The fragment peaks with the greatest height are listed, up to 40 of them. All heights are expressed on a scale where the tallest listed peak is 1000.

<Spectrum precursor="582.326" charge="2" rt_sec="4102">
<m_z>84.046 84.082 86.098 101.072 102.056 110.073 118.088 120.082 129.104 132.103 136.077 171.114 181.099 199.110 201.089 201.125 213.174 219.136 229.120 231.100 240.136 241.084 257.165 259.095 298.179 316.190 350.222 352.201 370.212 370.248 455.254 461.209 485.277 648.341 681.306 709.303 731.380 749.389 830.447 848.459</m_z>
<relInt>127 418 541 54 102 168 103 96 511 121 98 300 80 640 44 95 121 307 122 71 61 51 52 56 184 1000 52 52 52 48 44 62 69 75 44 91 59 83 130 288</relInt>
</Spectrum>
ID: KQIDYTVPTV
Match probability: 0.99
Modified residues: none
Elemental formula: C53H86N12O17
Calculated mass: 1162.6234 Da
Bond coverage: 8 of 9
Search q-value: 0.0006
Protein match: Transmembrane protein 106B (TMEM106B, Q9NUM4)
Location: 193-202
Residues the ladder does not order: K1-Q2
Labelled peaks:
84.05,imm Q-NH3
84.08,imm K-NH3
86.10,imm L/I
101.07,imm Q
118.09,y1
136.08,imm Y
171.11,internal PT-CO
181.10,internal PT-H2O
199.11,internal PT
201.13,y2-H2O
219.14,y2
229.12,internal ID
240.14,b2-NH3
257.17,b2
298.18,y3-H2O
316.19,y3
370.25,b3
485.28,b4
648.34,b5
731.38,b6-H2O
749.39,b6
830.45,b7-H2O
848.46,b7

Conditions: Taxonomy: Homo sapiens. Measurement was carried out with no protease digestion. Measured on Q Exactive HF (HCD).